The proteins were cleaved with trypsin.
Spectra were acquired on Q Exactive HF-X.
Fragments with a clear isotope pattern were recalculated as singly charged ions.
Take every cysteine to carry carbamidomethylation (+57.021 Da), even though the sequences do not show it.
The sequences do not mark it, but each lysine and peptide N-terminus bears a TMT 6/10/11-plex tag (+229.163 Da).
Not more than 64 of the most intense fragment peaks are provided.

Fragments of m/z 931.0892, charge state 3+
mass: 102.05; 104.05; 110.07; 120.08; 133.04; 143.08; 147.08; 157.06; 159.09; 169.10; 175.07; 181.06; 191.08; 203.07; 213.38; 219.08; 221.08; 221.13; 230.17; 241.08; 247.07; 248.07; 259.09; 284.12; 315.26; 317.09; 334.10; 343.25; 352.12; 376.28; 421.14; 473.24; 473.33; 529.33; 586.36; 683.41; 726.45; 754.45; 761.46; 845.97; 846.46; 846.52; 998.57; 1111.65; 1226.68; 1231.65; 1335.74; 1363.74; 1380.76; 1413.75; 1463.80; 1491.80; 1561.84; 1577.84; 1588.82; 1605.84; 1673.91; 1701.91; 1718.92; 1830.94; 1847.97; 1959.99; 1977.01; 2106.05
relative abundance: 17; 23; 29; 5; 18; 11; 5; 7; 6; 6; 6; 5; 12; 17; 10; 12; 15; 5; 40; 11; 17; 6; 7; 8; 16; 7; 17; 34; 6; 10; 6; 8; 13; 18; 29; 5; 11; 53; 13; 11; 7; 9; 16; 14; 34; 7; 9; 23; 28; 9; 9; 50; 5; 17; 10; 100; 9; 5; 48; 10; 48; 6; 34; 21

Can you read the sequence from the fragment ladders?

For the precursor at m/z 931.0892 in charge state 3+, the neutral mass is 2790.246 Da.

With a proton (1.007) as the starting point, the b ladder from the N-terminus reads:
b1 343.25: +342.24 = L/I with the terminal +229.16
b2 529.33: +186.08 = W
b3 586.36: +57.03 = G
b4 683.41: +97.05 = P
b5 754.45: +71.04 = A
b7 998.57: +244.12 = possibly F + P, or L/I + M (order not shown)
b8 1111.65: +113.08 = L/I
b9 1226.68: +115.03 = D
b10 1363.74: +137.06 = H
b11 1491.80: +128.06 = Q
b12 1605.84: +114.04 = N
b13 1718.92: +113.08 = L/I
b14 1847.97: +129.05 = E
b15 1977.01: +129.04 = E
b16 2106.05: +129.04 = E
Whole peptide (MH+, less water) minus the last b ion: 667.19 = an unresolved gap

Partial sequence: LWGPA(244.12 Da)LDHQNLEEE(667.19 Da). L is written for L/I.

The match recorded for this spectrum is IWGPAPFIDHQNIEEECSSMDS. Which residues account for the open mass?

PF weighs 244.121, for the gap of 244.12.
C(+57.02)SSMDS weighs 667.194, for the gap of 667.19.
Its calculated mass is 2790.247 Da, and the precursor gives 2790.246.

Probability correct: 99%
Ions assigned:
mz,ion
1605.84,b(12)
754.45,b(5)
1491.80,b(11)
1847.97,b(14)
1718.92,b(13)
230.17,intact tag
1977.01,b(15)
343.25,b(1)
1226.68,b(9)
586.36,b(3)
110.07,Imm-H
1363.74,b(10)
104.05,Imm-M
2106.05,b(16)
529.33,b(2)
133.04,Imm-C(cam)
203.07,y(2)-H2O
334.10,y(3)-H2O
102.05,Imm-E
247.07,internal MD
1577.84,a(12)
998.57,b(7)
315.26,a(1)
221.08,y(2)
1111.65,b(8)
219.08,internal SM
191.08,internal SM-CO
726.45,a(5)
241.08,internal EE-H2O
1830.94,b(14)-NH3
1588.82,b(12)-NH3
1463.80,a(11)
1335.74,a(10)
473.24,internal PFID
259.09,internal EE
157.06,internal SS-H2O
169.10,internal PA
352.12,y(3)
1959.99,b(15)-NH3
159.09,Imm-W
421.14,y(4)-H2O
175.07,internal SS
248.07,internal CS
683.41,b(4)
120.08,Imm-F
147.08,internal SS-CO